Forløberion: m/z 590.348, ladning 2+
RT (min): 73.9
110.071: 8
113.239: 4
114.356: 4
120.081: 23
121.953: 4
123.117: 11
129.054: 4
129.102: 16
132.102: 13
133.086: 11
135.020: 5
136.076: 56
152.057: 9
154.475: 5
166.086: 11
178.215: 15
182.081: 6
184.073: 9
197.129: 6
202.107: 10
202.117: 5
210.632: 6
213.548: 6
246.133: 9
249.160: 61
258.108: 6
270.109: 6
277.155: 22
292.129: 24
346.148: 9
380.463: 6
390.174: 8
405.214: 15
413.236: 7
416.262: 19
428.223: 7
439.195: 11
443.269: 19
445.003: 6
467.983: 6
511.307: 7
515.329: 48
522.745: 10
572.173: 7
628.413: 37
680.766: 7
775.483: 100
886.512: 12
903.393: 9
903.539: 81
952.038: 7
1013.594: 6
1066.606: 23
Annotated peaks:
775.48,y_6
903.54,y_7
249.16,a_2
136.08,immonium Y
515.33,y_4
628.41,y_5
292.13,internal-YQ
1066.61,y_8
120.08,immonium F
277.16,b_2
416.26,y_3
405.21,b_3
132.10,y_1
886.51,y_7-NH3
439.20,internal-YQF
Possible peptides:
1) IYQFIVQRI (prob. 99%)
Mods: none
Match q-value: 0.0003
Protein match: Proton-coupled amino acid transporter 1 (SLC36A1, Q7Z2H8)
Position in protein: 235-243
Observed mass: 1178.681 Da

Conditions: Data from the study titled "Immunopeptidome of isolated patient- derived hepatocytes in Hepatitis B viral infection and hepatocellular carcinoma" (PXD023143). Sample source (organism): Homo sapiens. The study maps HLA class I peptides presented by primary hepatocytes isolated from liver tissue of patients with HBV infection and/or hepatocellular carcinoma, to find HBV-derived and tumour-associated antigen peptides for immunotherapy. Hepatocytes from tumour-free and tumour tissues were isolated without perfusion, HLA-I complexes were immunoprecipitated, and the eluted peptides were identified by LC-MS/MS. Recorded for this sample: extract: HLA-I bound peptides (immunoprecipitation). The workflow contained no protease digestion step. Instrument: Orbitrap Fusion Lumos, HCD.